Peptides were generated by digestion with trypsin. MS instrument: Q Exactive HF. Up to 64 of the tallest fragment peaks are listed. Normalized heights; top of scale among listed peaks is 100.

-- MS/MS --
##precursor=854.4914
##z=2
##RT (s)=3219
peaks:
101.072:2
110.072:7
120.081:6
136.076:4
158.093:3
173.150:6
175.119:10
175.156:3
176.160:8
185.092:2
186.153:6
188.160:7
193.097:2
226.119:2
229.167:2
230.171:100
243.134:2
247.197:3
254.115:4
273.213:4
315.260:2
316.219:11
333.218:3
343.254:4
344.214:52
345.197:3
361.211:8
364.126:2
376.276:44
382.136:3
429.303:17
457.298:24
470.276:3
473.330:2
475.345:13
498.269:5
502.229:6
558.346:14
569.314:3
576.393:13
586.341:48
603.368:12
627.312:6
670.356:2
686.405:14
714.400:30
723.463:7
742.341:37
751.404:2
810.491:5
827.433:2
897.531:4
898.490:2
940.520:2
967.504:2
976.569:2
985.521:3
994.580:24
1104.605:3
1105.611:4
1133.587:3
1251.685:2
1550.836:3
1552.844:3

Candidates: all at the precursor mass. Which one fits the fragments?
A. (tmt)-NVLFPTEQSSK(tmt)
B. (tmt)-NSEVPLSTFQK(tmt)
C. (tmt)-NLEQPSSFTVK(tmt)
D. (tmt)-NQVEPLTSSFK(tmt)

The answer is C. Matched b and y fragment ions: 2 for A, 2 for B, 14 for C and 3 for D.

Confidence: confident
Fragment annotation:
| m/z | ion |
|---|---|
| 230.171 | tag ion |
| 344.214 | b1 |
| 586.341 | b3 |
| 376.276 | y1 |
| 714.400 | b4 |
| 457.298 | b2 |
| 994.580 | y7 |
| 429.303 | a2 |
| 686.405 | a4 |
| 558.346 | a3 |
| 475.345 | y2 |
| 576.393 | y3 |
| 316.219 | a1 |
| 723.463 | y4 |
| 120.081 | imm. F |
| 810.491 | y5 |
| 1105.611 | y8-NH3 |
| 897.531 | y6 |
| 985.521 | b7 |
| 569.314 | b3-NH3 |
| 898.490 | b6 |
| 243.134 | int. LE |
| 185.092 | int. PS |
| 101.072 | imm. Q |
| 967.504 | b7-H2O |
| 226.119 | int. QP |
| 1251.685 | y9 |
| 976.569 | y7-H2O |